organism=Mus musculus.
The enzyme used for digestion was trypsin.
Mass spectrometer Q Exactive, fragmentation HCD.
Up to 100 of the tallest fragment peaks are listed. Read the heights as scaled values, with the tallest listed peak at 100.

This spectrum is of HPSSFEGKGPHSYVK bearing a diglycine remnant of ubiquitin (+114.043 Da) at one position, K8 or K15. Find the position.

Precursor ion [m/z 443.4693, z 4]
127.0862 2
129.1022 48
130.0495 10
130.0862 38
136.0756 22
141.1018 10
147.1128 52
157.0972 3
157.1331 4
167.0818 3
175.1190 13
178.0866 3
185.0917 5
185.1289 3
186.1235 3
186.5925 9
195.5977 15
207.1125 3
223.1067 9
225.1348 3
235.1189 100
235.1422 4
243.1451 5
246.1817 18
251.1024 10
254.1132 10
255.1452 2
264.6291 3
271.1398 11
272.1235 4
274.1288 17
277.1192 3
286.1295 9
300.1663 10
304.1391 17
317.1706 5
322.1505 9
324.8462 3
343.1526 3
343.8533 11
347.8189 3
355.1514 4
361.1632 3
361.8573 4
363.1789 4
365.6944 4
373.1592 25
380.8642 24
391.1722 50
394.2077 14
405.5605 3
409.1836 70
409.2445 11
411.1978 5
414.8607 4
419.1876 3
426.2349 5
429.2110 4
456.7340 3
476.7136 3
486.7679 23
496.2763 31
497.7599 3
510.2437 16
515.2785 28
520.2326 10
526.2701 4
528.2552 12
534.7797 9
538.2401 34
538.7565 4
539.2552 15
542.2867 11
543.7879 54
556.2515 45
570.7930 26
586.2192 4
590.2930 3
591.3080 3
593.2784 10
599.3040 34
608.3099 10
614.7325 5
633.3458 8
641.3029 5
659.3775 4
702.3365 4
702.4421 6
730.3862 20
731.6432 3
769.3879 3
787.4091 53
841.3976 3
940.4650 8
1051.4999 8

The site is K8, that is, HPSSFEGK(gg)GPHSYVK. y1 at 147.1128, y4 at 496.2763 and y7 at 787.4091 can be explained by K8 but not by K15.

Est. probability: 99%
Marked peaks:
147.1128	y1
246.1817	y2
409.2445	y3
496.2763	y4
317.1706	y5²⁺
730.3862	y6
365.6944	y6²⁺
787.4091	y7
394.2077	y7²⁺
515.2785	y8²⁺
343.8533	y8³⁺
543.7879	y9²⁺
608.3099	y10²⁺
235.1189	b2
322.1505	b3
409.1836	b4
556.2515	b5
343.1526	b6²⁺
129.1022	y1-H2O
130.0862	y1-NH3
534.7797	y9-H2O²⁺
599.3040	y10-H2O²⁺
304.1391	b3-H2O
391.1722	b4-H2O
538.2401	b5-H2O
528.2552	a5
157.0972	internal-PS-CO
167.0818	internal-PS-H2O
185.0917	internal-PS
223.1067	internal-SY-CO
251.1024	internal-SY
254.1132	internal-PSS-H2O
272.1235	internal-PSS
277.1192	internal-FE
300.1663	internal-GK(gg)
411.1978	internal-EGK(gg)-H2O
429.2110	internal-EGK(gg)
136.0756	immonium Y